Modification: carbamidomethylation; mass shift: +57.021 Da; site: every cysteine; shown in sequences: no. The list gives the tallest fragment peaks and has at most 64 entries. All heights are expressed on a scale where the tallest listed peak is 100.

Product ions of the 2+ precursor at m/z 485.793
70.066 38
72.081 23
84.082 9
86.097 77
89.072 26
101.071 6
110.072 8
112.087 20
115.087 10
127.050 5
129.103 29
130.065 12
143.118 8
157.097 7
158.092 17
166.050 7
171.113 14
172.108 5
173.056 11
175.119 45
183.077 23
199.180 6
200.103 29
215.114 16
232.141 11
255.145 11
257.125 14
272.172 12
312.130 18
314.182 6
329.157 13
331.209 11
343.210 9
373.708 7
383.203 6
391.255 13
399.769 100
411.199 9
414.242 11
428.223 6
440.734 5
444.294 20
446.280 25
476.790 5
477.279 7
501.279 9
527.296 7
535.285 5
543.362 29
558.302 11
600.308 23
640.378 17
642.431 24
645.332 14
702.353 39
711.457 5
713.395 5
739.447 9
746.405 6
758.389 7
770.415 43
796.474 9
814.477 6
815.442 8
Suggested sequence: GDRVVIVGR
Reliability: secure
Explained intensity: 51% | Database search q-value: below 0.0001 | Protein match: 3-oxacyl-ACP reductase (FRAAL0883, Q0RSB4) | Organism: Frankia alni | Residues whose order the peaks leave open: G1-D2
Annotated peaks: y7 2+ = 399.77, L/I immonium = 86.10, y1 = 175.12, y5 = 543.36, y6 = 642.43, V immonium = 72.08, y4 = 444.29, R-NH3 immonium = 112.09, b3-NH3 = 312.13, b6 = 640.38, y1-NH3 = 158.09, y2-NH3 = 215.11, b3 = 329.16, y7-NH3 2+ = 391.26, y2 = 232.14, y3 = 331.21, b2 = 173.06, b5-H2O 2+ = 255.15, b8 = 796.47, b4-NH3 = 411.20, b7 = 739.45, b5 = 527.30, prec-NH3 2+ = 477.28, y3-NH3 = 314.18, b4 = 428.22, a7 = 711.46, prec-H2O 2+ = 476.79
Further peaks fit a co-eluting peptide: GVIGSGPTAGR (2+, m/z 486.27): b2 = 157.10, y5 = 501.28, y6 = 558.30, y7 = 645.33, y8 = 702.35, y9 = 815.44

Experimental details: The sample was prepared from Frankia alni ACN14a. Sample conditions: strain: ACN14a. Enzymatic digestion was performed using trypsin. Acquisition was done on Q Exactive.